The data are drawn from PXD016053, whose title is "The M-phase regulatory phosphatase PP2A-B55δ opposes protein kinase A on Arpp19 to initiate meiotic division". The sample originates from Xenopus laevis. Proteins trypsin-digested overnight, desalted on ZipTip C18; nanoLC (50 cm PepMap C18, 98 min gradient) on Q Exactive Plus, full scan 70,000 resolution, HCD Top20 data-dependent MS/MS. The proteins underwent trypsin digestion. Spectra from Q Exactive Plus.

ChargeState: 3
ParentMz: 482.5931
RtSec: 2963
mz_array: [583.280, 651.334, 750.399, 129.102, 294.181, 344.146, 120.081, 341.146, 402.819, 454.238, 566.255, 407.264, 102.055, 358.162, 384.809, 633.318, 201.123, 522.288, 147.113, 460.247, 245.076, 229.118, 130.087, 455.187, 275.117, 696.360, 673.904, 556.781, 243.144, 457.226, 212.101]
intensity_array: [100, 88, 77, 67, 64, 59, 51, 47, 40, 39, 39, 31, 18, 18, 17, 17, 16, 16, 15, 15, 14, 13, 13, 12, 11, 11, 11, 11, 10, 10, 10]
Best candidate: KNPNELVEDLFK 99%
Calculated mass: 1444.7562 Da
Stretches of unproven order: K1-N2, P3-N4
Peak identities:
ion	m/z
immonium E	102.055
immonium F	120.081
y1-H2O	129.102
y1-NH3	130.087
y1	147.113
VE-CO internal	201.123
NP internal	212.101
VE internal	229.118
b2	243.144
ED internal	245.076
y2	294.181
PNE internal	341.146
VED internal	344.146
EDL internal	358.162
y3	407.264
b4	454.238
NPNE internal	455.187
LVED internal	457.226
y4	522.288
b5-NH3	566.255
b5	583.280
y5-H2O	633.318
y5	651.334
b6	696.360
y6	750.399